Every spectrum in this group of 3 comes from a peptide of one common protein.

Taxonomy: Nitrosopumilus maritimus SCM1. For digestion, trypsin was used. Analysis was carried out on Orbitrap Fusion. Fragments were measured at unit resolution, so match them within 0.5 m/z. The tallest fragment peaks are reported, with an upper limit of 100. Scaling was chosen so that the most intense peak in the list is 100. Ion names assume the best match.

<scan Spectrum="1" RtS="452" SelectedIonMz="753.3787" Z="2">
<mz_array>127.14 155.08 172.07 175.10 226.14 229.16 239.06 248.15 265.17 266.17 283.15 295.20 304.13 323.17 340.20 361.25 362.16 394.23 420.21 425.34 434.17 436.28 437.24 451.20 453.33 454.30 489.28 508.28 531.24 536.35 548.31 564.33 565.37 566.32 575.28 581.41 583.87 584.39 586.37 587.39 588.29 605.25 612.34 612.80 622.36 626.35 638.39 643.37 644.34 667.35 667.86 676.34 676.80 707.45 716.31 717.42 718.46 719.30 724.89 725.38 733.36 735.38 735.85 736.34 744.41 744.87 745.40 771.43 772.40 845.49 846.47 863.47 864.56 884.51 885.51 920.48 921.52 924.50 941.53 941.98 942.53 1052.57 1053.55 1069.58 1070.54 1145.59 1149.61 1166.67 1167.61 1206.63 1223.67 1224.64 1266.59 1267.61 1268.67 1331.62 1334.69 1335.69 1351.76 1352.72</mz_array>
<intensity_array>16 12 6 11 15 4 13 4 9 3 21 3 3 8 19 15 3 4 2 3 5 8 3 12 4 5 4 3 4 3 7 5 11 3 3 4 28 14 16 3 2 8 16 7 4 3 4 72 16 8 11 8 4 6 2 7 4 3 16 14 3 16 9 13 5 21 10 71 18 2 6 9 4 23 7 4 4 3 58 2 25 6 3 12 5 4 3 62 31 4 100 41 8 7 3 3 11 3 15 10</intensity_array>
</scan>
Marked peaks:
- y1, 175.10
- y2, 304.13
- y3, 361.25
- y4, 489.28
- y5, 586.37
- y6, 643.37
- y7, 771.43
- y8, 884.51
- y9, 941.53
- y10, 1069.58
- y11, 1166.67
- y11++, 583.87
- y12, 1223.67
- y12++, 612.34
- y13, 1351.76
- y13++, 676.34
- y14++, 724.89
- b2, 155.08
- b3, 283.15
- b4, 340.20
- b5, 437.24
- b6, 565.37
- b7, 622.36
- b8, 735.38
- b9, 863.47
- b10, 920.48
- b12, 1145.59
- b14, 1331.62
- y6-NH3, 626.35
- y9-NH3, 924.50
- y10-NH3, 1052.57
- y11-NH3, 1149.61
- y12-NH3, 1206.63
- y13-NH3, 1334.69
- y13-H2O++, 667.35
- b3-H2O, 265.17
- b4-NH3, 323.17
- b5-NH3, 420.21
- b6-NH3, 548.31
- b7-NH3, 605.25
- b8-H2O, 717.42
- b9-H2O, 845.49
- b9-NH3, 846.47
- a2, 127.14
- a8, 707.45
- p-H2O++, 744.41
- y3 isotope, 362.16
- b6 isotope, 566.32
- y5 isotope, 587.39
- y6 isotope, 644.34
- y7 isotope, 772.40
- b9 isotope, 864.56
- y8 isotope, 885.51
- y10-NH3 isotope, 1053.55
- y10 isotope, 1070.54
- y11 isotope, 1167.61
- y12 isotope, 1224.64
- y13-NH3 isotope, 1335.69
- y13 isotope, 1352.72
Peptide call: GPQGPQGIQGPQGER (confident, 99%)

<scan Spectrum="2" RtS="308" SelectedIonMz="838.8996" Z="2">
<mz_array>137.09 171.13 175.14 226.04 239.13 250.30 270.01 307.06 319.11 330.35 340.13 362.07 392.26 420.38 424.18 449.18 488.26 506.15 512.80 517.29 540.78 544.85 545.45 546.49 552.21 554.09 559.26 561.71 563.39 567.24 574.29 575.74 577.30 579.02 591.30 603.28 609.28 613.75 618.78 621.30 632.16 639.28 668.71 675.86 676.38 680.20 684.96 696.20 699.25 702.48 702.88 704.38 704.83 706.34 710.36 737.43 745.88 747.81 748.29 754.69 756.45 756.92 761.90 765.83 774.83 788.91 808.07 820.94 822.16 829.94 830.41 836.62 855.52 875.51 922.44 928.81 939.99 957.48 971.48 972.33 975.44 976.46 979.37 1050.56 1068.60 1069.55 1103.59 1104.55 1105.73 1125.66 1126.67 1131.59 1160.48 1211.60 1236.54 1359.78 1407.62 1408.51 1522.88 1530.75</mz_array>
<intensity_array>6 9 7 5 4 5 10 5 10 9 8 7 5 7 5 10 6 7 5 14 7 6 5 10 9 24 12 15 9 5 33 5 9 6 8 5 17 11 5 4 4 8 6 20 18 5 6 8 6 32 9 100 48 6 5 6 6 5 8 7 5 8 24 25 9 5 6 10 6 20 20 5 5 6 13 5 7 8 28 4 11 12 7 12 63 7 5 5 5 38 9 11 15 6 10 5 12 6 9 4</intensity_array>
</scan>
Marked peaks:
- y3, 319.11
- y4, 420.38
- y5, 517.29
- y6, 574.29
- y7, 702.48
- y10, 971.48
- y11, 1068.60
- y12, 1125.66
- y12++, 563.39
- y14++, 675.86
- y15, 1407.62
- y15++, 704.38
- y16, 1522.88
- y16++, 761.90
- b3, 270.01
- b5, 424.18
- b6, 552.21
- b7, 609.28
- b8, 706.34
- b11, 975.44
- b12, 1103.59
- b13, 1160.48
- b17, 1530.75
- b17++, 765.83
- y11-H2O, 1050.56
- y13-NH3, 1236.54
- b2-H2O, 137.09
- b7-H2O, 591.30
- b11-H2O, 957.48
- p-H2O++, 829.94
- y10 isotope, 972.33
- y11 isotope, 1069.55
- y12 isotope, 1126.67
- y15 isotope, 1408.51
Peptide call: GPDGPQGPPGDKGPTGDK (confident, 99%)

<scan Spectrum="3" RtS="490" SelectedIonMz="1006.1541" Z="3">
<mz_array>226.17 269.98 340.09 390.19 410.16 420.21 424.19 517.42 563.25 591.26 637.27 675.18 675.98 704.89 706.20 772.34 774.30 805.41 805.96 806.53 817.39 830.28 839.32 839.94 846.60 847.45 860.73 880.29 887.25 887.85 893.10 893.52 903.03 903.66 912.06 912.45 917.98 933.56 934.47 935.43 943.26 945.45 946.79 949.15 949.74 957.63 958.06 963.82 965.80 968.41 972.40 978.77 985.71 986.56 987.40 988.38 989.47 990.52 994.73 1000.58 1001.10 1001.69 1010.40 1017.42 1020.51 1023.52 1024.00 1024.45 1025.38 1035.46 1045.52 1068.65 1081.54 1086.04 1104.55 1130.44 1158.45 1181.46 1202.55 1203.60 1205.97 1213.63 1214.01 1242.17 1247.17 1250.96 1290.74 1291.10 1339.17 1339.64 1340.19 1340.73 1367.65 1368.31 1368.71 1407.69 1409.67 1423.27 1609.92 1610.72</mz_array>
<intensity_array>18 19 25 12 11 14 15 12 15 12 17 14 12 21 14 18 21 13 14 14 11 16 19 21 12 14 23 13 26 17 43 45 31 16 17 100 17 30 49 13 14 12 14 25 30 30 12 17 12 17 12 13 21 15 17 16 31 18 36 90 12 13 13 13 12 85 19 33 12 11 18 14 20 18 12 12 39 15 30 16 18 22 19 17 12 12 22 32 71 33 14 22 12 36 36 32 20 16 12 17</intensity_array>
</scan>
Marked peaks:
- y4, 420.21
- y8, 817.39
- y11, 1068.65
- y15, 1407.69
- y19++, 903.03
- y21++, 989.47
- y23++, 1086.04
- y28++, 1291.10
- y29++, 1339.17
- y29+++, 893.52
- y30++, 1367.65
- y30+++, 912.45
- y32+++, 987.40
- b4, 340.09
- b7, 591.26
- b10, 846.60
- b18, 1609.92
- b18++, 805.41
- b21++, 946.79
- b23++, 1023.52
- b26++, 1158.45
- b28++, 1250.96
- b32+++, 957.63
- b9-NH3, 772.34
- y12++ or a7, 563.25
- p-H2O+++, 1000.58
Peptide call: GPQGPPGPTGPPGDKGPDGPQGPPGDKGPTGDK (confident, 99%)

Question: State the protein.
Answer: Collagen triple helix repeat (Nmar_0682, A9A489).

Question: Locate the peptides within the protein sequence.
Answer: GPQGPPGPTGPPGDKGPDGPQGPPGDKGPTGDK (158-190), GPDGPQGPPGDKGPTGDK (173-190), GPQGPQGIQGPQGER (452-466).

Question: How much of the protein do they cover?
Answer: They cover 9% of the protein, 48 of its 542 residues.